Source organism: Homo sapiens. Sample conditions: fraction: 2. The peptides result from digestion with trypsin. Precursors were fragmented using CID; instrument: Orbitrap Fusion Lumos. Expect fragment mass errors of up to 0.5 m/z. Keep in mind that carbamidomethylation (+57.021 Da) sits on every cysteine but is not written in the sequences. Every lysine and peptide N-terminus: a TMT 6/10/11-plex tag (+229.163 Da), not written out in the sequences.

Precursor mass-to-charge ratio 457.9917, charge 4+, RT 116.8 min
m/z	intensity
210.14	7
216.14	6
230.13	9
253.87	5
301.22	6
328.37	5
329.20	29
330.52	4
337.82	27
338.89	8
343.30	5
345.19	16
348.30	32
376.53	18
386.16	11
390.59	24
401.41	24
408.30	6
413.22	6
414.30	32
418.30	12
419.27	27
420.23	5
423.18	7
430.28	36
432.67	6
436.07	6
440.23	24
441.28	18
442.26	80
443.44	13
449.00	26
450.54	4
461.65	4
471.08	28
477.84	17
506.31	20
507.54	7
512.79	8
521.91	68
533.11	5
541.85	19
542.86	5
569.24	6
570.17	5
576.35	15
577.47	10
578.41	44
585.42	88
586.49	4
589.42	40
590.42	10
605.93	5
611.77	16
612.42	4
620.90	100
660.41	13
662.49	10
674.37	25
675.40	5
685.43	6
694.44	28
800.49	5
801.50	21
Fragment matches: y3+ 419.27 | y3++ 210.14 | y4+ 506.31 | y6+ 674.37 | y6++ 337.82 | y8++ 477.84 | y9++ 541.85 | y10++ 585.42 | y11++ 620.90 | y12++ 694.44 | b1+ 329.20 | b2+ 442.26 | b3+ 589.42 | b4+ 660.41 | b7++ 521.91 | b8++ 578.41 | b10++ 662.49 | b7-H2O++ 512.79 | a1+ 301.22 | a2+ 414.30 | y3+ iso1 420.23 | b2+ iso1 443.44 | b3+ iso1 590.42 | y6+ iso1 675.40
Candidate sequences: {"VLFASQEIPASPFR, carrying a calcium ion in place of two protons (+37.947 Da) at an undetermined site": 0.90}
From protein: Filamin-B (FLNB, O75369)